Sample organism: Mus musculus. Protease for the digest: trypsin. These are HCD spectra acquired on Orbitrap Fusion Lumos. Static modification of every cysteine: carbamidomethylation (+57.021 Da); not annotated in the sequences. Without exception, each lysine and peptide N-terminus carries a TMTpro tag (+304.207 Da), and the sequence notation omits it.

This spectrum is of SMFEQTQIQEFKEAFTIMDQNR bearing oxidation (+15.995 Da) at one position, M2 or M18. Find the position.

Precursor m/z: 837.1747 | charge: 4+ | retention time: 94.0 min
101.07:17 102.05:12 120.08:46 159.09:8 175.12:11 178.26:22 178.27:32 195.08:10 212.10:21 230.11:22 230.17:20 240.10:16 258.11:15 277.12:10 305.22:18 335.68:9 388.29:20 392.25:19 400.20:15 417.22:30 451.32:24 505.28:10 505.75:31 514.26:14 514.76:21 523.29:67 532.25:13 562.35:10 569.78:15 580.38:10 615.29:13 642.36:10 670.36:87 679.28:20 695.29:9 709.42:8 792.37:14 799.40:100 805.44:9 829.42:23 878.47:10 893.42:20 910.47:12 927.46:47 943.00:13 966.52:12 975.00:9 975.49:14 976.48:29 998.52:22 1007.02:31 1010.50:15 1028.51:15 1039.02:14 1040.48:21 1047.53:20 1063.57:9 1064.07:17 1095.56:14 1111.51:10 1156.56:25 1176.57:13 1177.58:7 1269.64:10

M18 is the modified position, so the peptide reads SMFEQTQIQEFKEAFTIM[+15.9949]DQNR. Supporting ion data: b2 at 523.29, b3 at 670.36 and b4 at 799.40. Fit: M18, not M2.

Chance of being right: 99%
Identified fragments: y1 (175.12) | y3 (417.22) | y4 (532.25) | y5 (679.28) | y6 (792.37) | y7 (893.42) | y8 (1040.48) | y9 (1111.51) | y12^2 (910.47) | y13^2 (975.00) | y14^2 (1039.02) | y15^2 (1095.56) | b1 (392.25) | b2 (523.29) | b3 (670.36) | b4 (799.40) | b5 (927.46) | b6 (1028.51) | b7 (1156.56) | b8 (1269.64) | y5-64 (615.29) | y7-64 (829.42) | y8-64 (976.48) | y9-64 (1047.53) | y10-64 (1176.57) | y12-64^2 (878.47) | y13-64^2 (943.00) | y14-64^2 (1007.02) | y15-64^2 (1063.57) | b2-18 (505.28) | b6-18 (1010.50) | a3 (642.36) | int(QT-18) (212.10) | int(QT) (230.11) | int(EQ-18) (240.10) | int(EQ) (258.11) | int(FE) (277.12) | int(KE) (562.35) | int(FK) (580.38) | int(EFK) (709.42) | imm(Q) (101.07) | imm(E) (102.05) | imm(F) (120.08) | whole tag (305.22) | y13^2+i (975.49) | y15-64^2+i (1064.07)